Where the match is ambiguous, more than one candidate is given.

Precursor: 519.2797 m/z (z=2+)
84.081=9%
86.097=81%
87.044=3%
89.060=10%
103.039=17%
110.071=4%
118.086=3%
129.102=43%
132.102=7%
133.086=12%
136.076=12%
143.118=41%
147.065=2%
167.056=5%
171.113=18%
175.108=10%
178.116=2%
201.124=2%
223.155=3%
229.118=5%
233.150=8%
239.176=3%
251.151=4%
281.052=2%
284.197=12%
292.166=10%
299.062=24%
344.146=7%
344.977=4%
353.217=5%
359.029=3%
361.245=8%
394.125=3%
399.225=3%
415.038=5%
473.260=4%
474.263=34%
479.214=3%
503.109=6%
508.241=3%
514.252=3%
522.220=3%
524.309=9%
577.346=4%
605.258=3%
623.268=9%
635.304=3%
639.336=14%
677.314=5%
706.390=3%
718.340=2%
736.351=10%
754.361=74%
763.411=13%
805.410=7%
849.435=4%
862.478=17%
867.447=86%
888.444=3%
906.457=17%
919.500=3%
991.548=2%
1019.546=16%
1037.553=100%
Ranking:
* GLIDDYKTL [99%]
PTMs: none
Molecular formula: C47H76N10O16
Calculated monoisotopic mass: 1036.5441 Da
Precursor mass error: +0.7 ppm
Bond coverage: 7 of 8
From protein: Zinc finger CCCH domain-containing protein 3 (ZC3H3, Q8IXZ2)
Position in protein: 16-24
Explained peaks: 132.102 -> y1, 233.150 -> y2, 361.245 -> y3, 524.309 -> y4, 639.336 -> y5, 754.361 -> y6, 867.447 -> y7, 171.113 -> b2, 284.197 -> b3, 399.225 -> b4, 514.252 -> b5, 677.314 -> b6, 805.410 -> b7, 906.457 -> b8, 736.351 -> y6-18, 849.435 -> y7-18, 888.444 -> b8-18, 143.118 -> a2, 1037.553 -> precursor, 201.124 -> int ID-28, 229.118 -> int ID, 292.166 -> int YK, 344.146 -> int IDD, 394.125 -> int DDY, 508.241 -> int DYKT, 522.220 -> int DDYK, 84.081 -> immonium K-17, 86.097 -> immonium L/I, 136.076 -> immonium Y

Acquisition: Sample source (organism): Homo sapiens. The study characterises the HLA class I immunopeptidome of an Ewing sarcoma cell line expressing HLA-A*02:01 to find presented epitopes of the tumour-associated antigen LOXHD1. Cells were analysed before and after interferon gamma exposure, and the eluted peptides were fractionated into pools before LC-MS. Enzyme: none (no digestion step). Instrument for these spectra: Orbitrap Fusion.